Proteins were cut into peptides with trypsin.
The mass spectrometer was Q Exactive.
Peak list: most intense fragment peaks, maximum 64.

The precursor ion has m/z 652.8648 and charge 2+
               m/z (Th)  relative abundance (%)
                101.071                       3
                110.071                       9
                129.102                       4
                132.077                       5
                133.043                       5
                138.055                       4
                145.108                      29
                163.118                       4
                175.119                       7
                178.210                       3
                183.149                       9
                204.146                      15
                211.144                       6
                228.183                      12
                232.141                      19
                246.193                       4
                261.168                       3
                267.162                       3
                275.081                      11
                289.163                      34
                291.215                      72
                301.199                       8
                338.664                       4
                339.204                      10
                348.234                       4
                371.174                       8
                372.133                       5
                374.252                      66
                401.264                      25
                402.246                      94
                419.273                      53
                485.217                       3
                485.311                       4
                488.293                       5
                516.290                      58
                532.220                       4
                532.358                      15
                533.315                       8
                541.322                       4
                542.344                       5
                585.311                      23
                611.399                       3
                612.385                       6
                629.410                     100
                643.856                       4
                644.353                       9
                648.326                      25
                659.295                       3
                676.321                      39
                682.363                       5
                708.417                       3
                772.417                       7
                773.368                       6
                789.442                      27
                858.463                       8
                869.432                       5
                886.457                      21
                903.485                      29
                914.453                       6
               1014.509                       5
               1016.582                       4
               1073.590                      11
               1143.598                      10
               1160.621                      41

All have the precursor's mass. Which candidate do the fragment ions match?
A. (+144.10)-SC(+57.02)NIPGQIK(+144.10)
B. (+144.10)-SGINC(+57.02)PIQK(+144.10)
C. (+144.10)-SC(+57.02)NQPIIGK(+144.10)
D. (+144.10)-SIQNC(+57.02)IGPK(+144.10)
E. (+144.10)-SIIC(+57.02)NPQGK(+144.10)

Chosen: B ((+144.10)-SGINC(+57.02)PIQK(+144.10)).

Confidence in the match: 99%
Marked peaks: 101.071 = imm. Q; 133.043 = imm. C(cam); 145.108 = cleaved tag; 183.149 = internal PI-CO; 204.146 = a1; 211.144 = internal PI; 232.141 = b1; 261.168 = a2; 275.081 = internal NC(+57.02); 289.163 = b2; 291.215 = y1; 339.204 = internal PIQ; 371.174 = internal C(+57.02)PI; 372.133 = internal NC(+57.02)P; 374.252 = a3; 401.264 = y2-H2O; 402.246 = b3; 419.273 = y2; 485.217 = internal INC(+57.02)P; 488.293 = a4; 516.290 = b4; 532.358 = y3; 611.399 = y4-H2O; 612.385 = y4-NH3; 629.410 = y4; 643.856 = parent-H2O 2+; 644.353 = parent-NH3 2+; 648.326 = a5; 659.295 = b5-NH3; 676.321 = b5; 772.417 = y5-NH3; 773.368 = b6; 789.442 = y5; 858.463 = a7; 869.432 = b7-NH3; 886.457 = b7; 903.485 = y6; 1014.509 = b8; 1073.590 = y8